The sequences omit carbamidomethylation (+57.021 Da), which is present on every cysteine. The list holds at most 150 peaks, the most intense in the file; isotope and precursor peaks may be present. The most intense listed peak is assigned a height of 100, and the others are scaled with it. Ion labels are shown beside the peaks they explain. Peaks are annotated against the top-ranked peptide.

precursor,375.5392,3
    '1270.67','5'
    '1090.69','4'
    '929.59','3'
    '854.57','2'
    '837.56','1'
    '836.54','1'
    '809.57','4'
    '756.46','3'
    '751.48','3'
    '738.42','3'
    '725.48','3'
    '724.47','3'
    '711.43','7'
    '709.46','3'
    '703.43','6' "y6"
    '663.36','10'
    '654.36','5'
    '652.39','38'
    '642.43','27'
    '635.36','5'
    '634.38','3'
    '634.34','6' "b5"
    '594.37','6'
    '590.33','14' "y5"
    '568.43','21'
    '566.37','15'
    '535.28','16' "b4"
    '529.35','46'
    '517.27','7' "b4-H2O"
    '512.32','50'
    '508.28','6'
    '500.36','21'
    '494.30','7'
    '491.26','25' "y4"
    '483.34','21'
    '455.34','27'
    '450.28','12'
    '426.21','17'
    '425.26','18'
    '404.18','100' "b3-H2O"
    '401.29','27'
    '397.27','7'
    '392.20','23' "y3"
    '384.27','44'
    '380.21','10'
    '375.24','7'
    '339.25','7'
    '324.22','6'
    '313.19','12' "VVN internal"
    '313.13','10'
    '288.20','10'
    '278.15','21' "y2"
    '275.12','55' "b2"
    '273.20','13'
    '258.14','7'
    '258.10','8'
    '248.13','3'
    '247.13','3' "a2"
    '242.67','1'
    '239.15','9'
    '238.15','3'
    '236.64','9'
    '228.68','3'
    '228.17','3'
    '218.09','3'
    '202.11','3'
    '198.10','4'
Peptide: HHFLVVNMK (very high, 99%)
Mods: none
Formula: C52H81N15O11S
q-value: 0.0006
Observed mass: 1123.596 Da
Specificity: one end was not made by the enzyme
Residues the ladder does not order: M8-K9

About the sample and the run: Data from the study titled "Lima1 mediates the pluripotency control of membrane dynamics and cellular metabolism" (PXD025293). The sample material stems from Mus musculus. Sample details: treatment: proximity-dependent biotinylation of Lima1 interactors; extract: anti-biotin antibody enrichment of biotinylated peptides. Protein digestion was performed with trypsin. For these measurements the instrument was timsTOF Pro. Note that fragments of known charge are reported as if singly charged.